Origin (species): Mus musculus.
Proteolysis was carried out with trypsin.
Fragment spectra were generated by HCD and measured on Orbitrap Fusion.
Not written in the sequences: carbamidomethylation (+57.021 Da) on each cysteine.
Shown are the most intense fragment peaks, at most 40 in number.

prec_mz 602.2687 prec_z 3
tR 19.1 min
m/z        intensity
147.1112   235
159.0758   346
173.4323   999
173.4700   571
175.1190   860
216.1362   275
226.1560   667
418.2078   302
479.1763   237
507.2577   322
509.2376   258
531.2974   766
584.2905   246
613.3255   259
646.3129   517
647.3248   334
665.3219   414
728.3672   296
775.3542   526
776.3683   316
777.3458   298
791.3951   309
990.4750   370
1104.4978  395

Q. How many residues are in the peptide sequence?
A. It contains 16 residues.

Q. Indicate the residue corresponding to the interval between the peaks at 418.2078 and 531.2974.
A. Spacing 113.0896 -> leucine or isoleucine (L/I), residue mass 113.0841.

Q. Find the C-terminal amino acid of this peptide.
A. Arginine [R].

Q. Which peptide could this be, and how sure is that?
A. GTDDSPKNSQEDLQDR
Certainty: 0.99

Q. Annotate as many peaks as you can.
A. y1 (175.1190) | y4 (531.2974) | int(PK) (226.1560) | y6 (775.3542) | y5 (646.3129) | y11^2 (665.3219) | y9 (1104.4978) | b2 (159.0758) | y3 (418.2078)

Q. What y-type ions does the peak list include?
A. y1, y3, y4, y5, y6, y9 and y11.

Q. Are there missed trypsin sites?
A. 1 altogether: after K7.